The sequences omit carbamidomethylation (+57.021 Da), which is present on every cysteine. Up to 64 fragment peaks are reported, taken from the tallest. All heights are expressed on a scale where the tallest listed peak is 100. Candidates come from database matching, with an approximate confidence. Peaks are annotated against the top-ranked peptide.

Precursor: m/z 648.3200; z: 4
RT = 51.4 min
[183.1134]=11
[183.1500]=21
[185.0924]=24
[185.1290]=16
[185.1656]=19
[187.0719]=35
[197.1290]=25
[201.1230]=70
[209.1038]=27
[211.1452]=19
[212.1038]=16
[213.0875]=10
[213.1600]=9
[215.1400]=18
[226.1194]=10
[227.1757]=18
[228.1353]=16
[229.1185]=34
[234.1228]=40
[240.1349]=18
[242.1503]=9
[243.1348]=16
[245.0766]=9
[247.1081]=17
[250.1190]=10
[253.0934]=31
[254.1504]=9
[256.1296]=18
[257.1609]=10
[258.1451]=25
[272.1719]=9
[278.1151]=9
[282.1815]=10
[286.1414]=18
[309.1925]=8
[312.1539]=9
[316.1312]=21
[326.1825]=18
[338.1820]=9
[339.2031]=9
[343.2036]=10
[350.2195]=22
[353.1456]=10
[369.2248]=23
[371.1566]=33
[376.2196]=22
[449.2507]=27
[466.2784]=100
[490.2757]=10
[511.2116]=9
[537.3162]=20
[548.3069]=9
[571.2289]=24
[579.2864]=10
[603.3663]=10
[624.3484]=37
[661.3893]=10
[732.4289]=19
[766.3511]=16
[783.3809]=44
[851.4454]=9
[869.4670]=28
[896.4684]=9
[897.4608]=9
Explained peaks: y2 (272.1719); y3 (369.2248); y4 (466.2784); y5 (537.3162); y6 (624.3484); y4-NH3 (449.2507); y9-H2O (851.4454)
Assignment: (ac)-MDPVPGTDSAPLAGLAWSSASAPPPR, 60%

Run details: The sample material stems from Homo sapiens. Recorded for this sample: material: urinary exosomes. The proteins were cleaved with trypsin. The experiment used HCD for fragmentation.